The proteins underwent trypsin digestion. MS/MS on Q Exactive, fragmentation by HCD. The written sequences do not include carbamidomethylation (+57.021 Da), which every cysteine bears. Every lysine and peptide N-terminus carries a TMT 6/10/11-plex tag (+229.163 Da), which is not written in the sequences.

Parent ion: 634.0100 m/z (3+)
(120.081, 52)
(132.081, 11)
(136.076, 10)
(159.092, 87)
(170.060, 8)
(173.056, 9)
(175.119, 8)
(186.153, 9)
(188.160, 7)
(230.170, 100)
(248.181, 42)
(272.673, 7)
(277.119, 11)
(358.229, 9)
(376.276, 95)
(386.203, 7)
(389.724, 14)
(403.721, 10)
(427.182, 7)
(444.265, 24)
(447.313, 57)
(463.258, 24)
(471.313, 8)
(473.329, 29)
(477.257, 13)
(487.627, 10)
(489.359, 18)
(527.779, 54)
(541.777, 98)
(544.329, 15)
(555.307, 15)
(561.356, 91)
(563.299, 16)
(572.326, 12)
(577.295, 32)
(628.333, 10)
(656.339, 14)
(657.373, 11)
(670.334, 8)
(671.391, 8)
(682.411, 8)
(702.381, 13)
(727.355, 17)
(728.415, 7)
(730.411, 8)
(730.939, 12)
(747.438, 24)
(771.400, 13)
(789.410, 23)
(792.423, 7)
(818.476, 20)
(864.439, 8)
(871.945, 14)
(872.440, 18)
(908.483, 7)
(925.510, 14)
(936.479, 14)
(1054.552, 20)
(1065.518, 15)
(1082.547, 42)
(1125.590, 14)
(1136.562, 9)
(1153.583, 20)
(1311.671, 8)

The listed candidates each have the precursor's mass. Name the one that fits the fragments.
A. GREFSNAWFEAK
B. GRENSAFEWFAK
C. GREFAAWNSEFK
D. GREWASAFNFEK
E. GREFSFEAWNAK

Option: E; peptide: GREFSFEAWNAK. In terms of matched b and y ions, the counts are 5 for A, 4 for B, 2 for C, 2 for D and 13 for E.

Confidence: 99%
Assignments: 120.081 is imm. F, 159.092 is imm. W, 230.170 is tag ion, 277.119 is EF internal, 376.276 is y1+, 403.721 is b5++, 447.313 is y2+, 477.257 is b6++, 541.777 is b7++, 544.329 is y3-NH3+, 555.307 is b3-NH3+, 561.356 is y3+, 577.295 is b8++, 628.333 is prec-NH3+++, 656.339 is y9-NH3++, 670.334 is b9++, 702.381 is b4-NH3+, 727.355 is b10++, 730.411 is y4-NH3+, 747.438 is y4+, 789.410 is b5-NH3+, 818.476 is y5+, 936.479 is b6-NH3+, 1054.552 is a7+, 1065.518 is b7-NH3+, 1082.547 is b7+, 1125.590 is a8+, 1136.562 is b8-NH3+, 1153.583 is b8+